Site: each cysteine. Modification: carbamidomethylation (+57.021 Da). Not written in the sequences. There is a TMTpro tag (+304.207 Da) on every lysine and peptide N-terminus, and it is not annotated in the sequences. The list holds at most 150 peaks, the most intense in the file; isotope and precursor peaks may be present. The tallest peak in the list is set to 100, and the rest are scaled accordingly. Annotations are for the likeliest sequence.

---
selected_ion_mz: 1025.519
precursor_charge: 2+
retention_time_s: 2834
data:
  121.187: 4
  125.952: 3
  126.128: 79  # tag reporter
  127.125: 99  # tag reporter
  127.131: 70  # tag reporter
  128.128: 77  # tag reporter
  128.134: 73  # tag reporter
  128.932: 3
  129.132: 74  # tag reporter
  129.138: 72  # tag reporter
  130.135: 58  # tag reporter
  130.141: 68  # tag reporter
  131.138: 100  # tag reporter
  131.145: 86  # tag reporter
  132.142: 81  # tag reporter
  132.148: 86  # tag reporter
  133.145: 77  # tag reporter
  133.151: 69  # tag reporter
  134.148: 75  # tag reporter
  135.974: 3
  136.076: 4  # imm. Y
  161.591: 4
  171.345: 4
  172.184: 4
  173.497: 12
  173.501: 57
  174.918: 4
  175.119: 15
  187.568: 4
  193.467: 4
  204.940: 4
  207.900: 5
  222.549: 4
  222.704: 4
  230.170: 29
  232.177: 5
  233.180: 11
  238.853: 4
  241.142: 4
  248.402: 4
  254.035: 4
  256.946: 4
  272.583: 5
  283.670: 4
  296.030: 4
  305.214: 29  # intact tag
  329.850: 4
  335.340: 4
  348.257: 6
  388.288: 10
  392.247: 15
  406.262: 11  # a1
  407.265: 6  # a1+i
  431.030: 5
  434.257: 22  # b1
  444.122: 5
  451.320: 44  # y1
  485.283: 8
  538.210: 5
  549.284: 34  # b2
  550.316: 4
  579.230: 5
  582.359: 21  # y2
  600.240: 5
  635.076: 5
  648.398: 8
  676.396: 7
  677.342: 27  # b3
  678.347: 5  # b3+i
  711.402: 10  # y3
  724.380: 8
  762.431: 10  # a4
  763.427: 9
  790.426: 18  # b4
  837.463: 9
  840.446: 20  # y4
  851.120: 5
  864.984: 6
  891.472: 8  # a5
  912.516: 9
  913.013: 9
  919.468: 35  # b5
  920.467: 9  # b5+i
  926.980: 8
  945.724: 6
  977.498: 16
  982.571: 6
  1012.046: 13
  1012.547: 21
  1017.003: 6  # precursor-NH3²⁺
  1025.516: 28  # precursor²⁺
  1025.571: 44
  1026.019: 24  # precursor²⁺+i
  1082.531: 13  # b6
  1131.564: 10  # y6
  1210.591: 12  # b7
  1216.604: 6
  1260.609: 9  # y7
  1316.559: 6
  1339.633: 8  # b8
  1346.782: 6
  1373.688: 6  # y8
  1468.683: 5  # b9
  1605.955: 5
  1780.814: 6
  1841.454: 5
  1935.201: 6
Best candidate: EDQLEYQEEMK - high, 99%
Modifications: only the fixed ones
Formula: C76[13C]14H142N16[15N]4O31S
Calculated monoisotopic mass: 2049.0222 Da
Matched intensity: 76%
Observed mass: 2049.023 Da

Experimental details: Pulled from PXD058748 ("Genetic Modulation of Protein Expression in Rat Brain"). Source species: Rattus norvegicus. Sample conditions: material: whole brain. Proteolysis: trypsin. Measured on Orbitrap Fusion (HCD).